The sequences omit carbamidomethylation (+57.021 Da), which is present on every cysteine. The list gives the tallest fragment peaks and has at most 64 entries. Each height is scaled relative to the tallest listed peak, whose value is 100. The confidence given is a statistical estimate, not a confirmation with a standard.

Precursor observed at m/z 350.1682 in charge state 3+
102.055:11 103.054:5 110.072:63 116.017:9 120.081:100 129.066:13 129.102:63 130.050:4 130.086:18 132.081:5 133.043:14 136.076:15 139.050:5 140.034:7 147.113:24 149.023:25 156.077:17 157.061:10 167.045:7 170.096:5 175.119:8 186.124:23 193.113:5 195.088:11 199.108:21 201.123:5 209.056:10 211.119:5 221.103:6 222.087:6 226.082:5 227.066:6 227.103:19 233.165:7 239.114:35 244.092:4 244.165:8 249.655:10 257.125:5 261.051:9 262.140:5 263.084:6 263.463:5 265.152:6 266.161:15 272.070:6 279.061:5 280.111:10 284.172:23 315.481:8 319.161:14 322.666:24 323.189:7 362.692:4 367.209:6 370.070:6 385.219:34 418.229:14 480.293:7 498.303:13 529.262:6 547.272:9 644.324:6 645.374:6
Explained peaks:
147.113: y1 +K
284.172: y2 +H
385.219: y3 +T
193.113: y3++
498.303: y4 +L
249.655: y4++
645.374: y5 +F
323.189: y5++
244.092: b2 +NE
129.102: y1-H2O
130.086: y1-NH3
266.161: y2-H2O
367.209: y3-H2O
480.293: y4-H2O
226.082: b2-H2O
227.066: b2-NH3
102.055: imm E
110.072: imm H
120.081: imm F
133.043: imm C(cam)
Assignment: NECFLTHK
Confidence in the match: 0.99
Mods: only the fixed ones
Molecular formula: C45H69N13O14S
Monoisotopic mass: 1047.4808 Da
Precursor error: +1.9 ppm
Matched intensity: 50%

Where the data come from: The biological material was derived from Equus caballus. Proteolysis was carried out with trypsin. Tandem mass spectra were obtained on Q Exactive.